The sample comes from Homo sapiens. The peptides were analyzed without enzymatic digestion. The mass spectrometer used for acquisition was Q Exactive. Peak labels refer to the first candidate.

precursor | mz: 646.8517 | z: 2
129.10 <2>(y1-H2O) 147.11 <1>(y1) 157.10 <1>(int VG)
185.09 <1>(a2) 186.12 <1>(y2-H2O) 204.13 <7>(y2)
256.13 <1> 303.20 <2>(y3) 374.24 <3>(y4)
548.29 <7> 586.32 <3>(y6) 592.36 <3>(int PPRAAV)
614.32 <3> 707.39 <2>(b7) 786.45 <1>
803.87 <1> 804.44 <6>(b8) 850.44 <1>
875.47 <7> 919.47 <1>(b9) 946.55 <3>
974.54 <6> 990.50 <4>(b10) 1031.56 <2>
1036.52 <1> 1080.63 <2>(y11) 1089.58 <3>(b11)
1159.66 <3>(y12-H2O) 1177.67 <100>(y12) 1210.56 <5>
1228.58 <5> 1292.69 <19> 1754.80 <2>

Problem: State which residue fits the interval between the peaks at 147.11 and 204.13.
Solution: The residue mass of glycine (G) is 57.02, which matches the gap of 57.02.

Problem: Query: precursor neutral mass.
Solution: 1291.689 Da, where the mass equals 2 times (m/z − 1.00728).

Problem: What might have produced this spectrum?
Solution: DPPRAAVPDAVGK
Conf.: 0.99